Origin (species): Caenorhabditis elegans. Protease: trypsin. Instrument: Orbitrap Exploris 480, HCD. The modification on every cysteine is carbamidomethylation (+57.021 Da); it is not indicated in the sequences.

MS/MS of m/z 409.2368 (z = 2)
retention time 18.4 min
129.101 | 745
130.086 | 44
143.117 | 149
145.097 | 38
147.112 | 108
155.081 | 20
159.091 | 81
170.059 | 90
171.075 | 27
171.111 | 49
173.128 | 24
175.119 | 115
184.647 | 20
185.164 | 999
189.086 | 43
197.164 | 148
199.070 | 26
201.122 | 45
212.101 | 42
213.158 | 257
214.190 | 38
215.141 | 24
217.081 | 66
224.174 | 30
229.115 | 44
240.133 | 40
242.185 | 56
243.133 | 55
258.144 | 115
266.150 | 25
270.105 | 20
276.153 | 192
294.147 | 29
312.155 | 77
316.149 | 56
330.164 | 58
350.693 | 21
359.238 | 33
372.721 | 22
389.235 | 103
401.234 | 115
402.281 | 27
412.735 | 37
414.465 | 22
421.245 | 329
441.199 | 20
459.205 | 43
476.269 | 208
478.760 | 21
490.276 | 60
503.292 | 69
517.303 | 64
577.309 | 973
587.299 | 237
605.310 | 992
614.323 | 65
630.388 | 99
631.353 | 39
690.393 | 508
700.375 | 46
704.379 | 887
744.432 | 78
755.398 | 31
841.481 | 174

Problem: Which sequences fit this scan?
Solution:
1. IVESLEK | 0.98

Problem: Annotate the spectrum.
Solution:
147.112 y1
276.153 y2
389.235 y3
476.269 y4
605.310 y5
704.379 y6
213.158 b2
129.101 y1-18
130.086 y1-17
258.144 y2-18
587.299 y5-18
185.164 a2
173.128 internal SL-28
189.086 internal ES-28
199.070 internal ES-18
201.122 internal SL
217.081 internal ES
229.115 internal VE
243.133 internal LE
312.155 internal ESL-18
316.149 internal VES
330.164 internal ESL
459.205 internal ESLE